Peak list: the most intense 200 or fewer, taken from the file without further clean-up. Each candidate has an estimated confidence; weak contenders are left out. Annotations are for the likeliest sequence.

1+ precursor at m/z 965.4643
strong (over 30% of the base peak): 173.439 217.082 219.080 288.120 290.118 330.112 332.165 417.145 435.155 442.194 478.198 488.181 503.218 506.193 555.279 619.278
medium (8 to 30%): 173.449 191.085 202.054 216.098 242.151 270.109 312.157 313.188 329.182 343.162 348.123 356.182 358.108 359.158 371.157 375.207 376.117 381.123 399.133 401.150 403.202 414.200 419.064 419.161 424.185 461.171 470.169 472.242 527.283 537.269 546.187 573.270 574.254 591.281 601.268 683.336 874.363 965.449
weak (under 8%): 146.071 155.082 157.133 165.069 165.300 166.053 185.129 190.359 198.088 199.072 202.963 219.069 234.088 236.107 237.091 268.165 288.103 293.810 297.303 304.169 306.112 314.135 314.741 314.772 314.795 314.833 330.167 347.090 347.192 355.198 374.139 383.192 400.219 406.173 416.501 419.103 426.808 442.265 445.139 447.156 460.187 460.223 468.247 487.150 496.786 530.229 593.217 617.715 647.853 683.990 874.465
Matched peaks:
347.192: y3
217.082: b2
288.120: b3
435.155: b4
506.193: b5
619.278: b6
329.182: y3-18
442.265: y4-18
371.157: b4-64
417.145: b4-18
442.194: b5-64
488.181: b5-18
555.279: b6-64
601.268: b6-18
683.336: b7-64
478.198: a5
591.281: a6
290.118: int AM[Oxidation]A
313.188: int ALQ
330.112: int EAM[Oxidation]-18
332.165: int M[Oxidation]AL
348.123: int EAM[Oxidation]
400.219: int ALQS
403.202: int AM[Oxidation]AL
419.161: int EAM[Oxidation]A
460.223: int M[Oxidation]ALQ
Best match: SEAM[Oxidation]ALQSI
How sure: high, 99%
Lower-ranked matches: none found
Modifications: oxidation on M4; Calculated monoisotopic mass: 964.4535 Da; Explained intensity: 54%; Cleavages seen: 5 of 8; Observed mass: 964.457 Da; Residues the ladder does not order: S1-E2, Q7-I9

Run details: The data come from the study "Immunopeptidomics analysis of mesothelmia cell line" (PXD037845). Sample from Homo sapiens. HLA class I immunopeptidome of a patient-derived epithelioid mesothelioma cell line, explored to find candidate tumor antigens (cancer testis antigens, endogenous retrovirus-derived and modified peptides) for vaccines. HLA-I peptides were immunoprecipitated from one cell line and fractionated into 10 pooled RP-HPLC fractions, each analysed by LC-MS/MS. No enzymatic digestion preceded the measurement of these peptides. The spectra were recorded on Orbitrap Fusion.